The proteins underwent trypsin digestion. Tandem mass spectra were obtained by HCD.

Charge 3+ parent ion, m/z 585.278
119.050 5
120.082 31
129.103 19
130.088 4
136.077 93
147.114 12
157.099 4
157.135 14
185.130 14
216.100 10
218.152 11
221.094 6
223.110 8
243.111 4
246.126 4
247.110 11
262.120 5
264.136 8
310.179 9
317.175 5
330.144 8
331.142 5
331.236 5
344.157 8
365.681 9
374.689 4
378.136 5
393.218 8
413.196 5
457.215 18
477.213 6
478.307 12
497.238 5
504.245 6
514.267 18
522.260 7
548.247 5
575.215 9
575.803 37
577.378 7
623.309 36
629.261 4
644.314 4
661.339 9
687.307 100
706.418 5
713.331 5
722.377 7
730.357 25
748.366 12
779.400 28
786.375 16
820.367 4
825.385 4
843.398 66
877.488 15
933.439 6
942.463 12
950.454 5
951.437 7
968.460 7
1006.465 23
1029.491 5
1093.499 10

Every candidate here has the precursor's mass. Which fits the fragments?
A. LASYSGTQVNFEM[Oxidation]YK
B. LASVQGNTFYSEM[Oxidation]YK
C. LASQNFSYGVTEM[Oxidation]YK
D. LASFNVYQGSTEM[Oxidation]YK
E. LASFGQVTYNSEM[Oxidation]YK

C, which is LASQNFSYGVTEM[Oxidation]YK.

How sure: near certain, 99%
Explained peaks: 120.082 [immonium F], 129.103 [y(1)-H2O], 130.088 [y(1)-NH3], 136.077 [immonium Y], 147.114 [y(1)], 157.099 [int(GV)], 157.135 [a(2)], 185.130 [b(2)], 216.100 [int(SQ)], 221.094 [int(YG)], 243.111 [int(QN)], 262.120 [int(NF)], 310.179 [y(2)], 330.144 [int(SQN)], 344.157 [y(5)++], 378.136 [int(TEM[Oxidation])], 393.218 [y(3)-CH4SO], 413.196 [y(7)-H2O++], 457.215 [y(3)], 477.213 [int(SQNF)], 497.238 [b(5)-NH3], 514.267 [b(5)], 522.260 [y(4)-CH4SO], 623.309 [y(5)-CH4SO], 644.314 [b(6)-NH3], 661.339 [b(6)], 687.307 [y(5)], 722.377 [y(6)-CH4SO], 730.357 [b(7)-H2O], 748.366 [b(7)], 779.400 [y(7)-CH4SO], 786.375 [y(6)], 825.385 [y(7)-H2O], 843.398 [y(7)], 942.463 [y(8)-CH4SO], 951.437 [b(9)-NH3], 968.460 [b(9)], 1006.465 [y(8)], 1029.491 [y(9)-CH4SO], 1093.499 [y(9)]